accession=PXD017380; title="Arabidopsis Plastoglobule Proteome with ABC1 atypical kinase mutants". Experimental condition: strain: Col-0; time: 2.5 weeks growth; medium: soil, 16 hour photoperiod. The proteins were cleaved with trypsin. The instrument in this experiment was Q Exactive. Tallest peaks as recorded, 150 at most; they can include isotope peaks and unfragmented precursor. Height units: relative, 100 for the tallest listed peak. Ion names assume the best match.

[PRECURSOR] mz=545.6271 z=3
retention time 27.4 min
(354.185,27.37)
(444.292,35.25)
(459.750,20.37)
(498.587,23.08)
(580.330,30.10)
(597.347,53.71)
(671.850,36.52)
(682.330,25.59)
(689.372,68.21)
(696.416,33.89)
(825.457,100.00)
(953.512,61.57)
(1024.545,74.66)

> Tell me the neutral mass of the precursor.
1633.859 Da, i.e. (m/z − 1.00728) × 3.

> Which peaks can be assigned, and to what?
- y4, 444.292
- y5, 597.347
- y6, 696.416
- y7, 825.457
- y8, 953.512
- y9, 1024.545
- y12++, 689.372
- y5-NH3, 580.330

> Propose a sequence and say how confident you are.
VASPQQAQEVH(ox)VAVR (probable, 90%)

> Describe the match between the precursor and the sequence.
Taking 545.6251 as the calculated m/z, the error equals +3.6 ppm.

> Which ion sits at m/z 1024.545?
The ion observed at m/z 1024.545 is y9. It represents the last 9 residues (AQEVHVAVR), charge 1+.

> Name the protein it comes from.
Triosephosphate isomerase, chloroplastic (TIM, Q9SKP6), residues 235 to 249.

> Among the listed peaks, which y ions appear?
y4, y5, y6, y7, y8, y9 and y12.